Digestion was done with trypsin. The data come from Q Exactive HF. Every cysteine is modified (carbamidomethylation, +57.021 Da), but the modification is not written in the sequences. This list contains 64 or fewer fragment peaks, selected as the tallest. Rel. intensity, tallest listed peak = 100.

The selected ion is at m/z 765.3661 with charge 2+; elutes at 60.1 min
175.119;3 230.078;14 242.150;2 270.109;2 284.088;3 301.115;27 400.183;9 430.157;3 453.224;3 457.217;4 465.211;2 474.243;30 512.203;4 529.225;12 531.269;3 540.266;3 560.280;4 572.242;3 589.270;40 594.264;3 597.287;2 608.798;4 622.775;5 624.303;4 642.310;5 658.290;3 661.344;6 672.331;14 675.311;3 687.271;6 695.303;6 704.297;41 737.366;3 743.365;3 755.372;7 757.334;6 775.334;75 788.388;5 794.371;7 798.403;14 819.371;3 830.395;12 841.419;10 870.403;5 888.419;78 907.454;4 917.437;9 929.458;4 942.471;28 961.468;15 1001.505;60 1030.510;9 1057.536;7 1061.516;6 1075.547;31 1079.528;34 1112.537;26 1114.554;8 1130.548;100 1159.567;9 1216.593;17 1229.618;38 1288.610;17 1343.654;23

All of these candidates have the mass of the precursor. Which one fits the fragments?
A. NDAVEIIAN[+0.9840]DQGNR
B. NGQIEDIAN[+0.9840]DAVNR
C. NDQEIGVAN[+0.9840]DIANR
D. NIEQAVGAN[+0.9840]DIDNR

Pick A, NDAVEIIAN[+0.9840]DQGNR. For the b and y ions, the match counts are 14 for A, 2 for B, 2 for C and 1 for D.

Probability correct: 99%
Labelled peaks: 175.119 y1 +R, 474.243 y4 +QGN, 589.270 y5 +D, 704.297 y6 +N[+0.9840], 775.334 y7 +A, 888.419 y8 +I, 1001.505 y9 +I, 1130.548 y10 +E, 1229.618 y11 +V, 230.078 b2 +ND, 301.115 b3 +A, 400.183 b4 +V, 529.225 b5 +E, 642.310 b6 +I, 457.217 y4-NH3, 572.242 y5-NH3, 687.271 y6-NH3, 870.403 y8-H2O, 1112.537 y10-H2O, 284.088 b3-NH3, 512.203 b5-NH3, 624.303 b6-H2O, 430.157 AN[+0.9840]DQ internal